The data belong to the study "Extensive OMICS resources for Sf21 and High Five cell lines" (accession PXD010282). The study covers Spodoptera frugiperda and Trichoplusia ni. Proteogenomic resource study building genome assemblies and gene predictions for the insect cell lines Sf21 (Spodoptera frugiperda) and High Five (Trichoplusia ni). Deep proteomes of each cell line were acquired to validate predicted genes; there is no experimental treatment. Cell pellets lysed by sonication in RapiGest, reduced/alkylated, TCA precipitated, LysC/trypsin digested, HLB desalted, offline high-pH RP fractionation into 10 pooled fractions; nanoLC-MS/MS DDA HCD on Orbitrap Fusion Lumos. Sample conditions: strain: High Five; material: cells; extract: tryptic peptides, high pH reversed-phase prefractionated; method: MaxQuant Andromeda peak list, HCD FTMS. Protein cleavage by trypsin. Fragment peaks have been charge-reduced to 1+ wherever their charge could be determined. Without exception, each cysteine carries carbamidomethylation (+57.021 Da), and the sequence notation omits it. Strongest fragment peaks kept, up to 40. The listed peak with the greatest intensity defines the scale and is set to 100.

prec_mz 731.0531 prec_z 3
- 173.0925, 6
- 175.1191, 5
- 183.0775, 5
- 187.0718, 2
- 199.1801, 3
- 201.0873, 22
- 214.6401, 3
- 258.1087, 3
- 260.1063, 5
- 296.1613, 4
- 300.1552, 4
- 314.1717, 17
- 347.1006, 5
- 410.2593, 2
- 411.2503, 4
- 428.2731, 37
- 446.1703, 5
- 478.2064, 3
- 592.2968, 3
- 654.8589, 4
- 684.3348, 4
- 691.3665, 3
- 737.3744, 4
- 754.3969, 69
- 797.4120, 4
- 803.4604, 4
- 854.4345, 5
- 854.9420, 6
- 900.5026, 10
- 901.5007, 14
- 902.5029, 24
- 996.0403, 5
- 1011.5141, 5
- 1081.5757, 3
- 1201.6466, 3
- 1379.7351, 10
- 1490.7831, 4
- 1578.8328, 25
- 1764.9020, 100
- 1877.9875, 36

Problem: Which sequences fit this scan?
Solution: EALLGEAQAGAVIVDPNDPRR (confident, 99%)

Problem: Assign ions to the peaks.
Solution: 173.0925 = a2, 175.1191 = y1, 183.0775 = b2-H2O, 187.0718 = internal GE, 201.0873 = b2, 214.6401 = y3(2+), 258.1087 = internal GEA, 296.1613 = b3-H2O, 300.1552 = internal LGE, 314.1717 = b3, 411.2503 = y3-NH3, 428.2731 = y3, 654.8589 = y12(2+), 737.3744 = y6-NH3, 754.3969 = y6, 996.0403 = y19(2+), 1011.5141 = b11, 1081.5757 = y9, 1379.7351 = y13, 1490.7831 = y14-NH3, 1578.8328 = y15, 1764.9020 = y17, 1877.9875 = y18

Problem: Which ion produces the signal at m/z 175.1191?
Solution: m/z 175.1191 represents y1, namely the last residue (R), charge 1+.

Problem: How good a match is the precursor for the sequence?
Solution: The calculated m/z equals 731.0537; accordingly, the error equals -0.8 ppm.

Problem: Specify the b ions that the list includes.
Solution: b2, b3 and b11.

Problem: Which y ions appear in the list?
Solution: y1, y3, y6, y9, y12, y13, y15, y17, y18 and y19.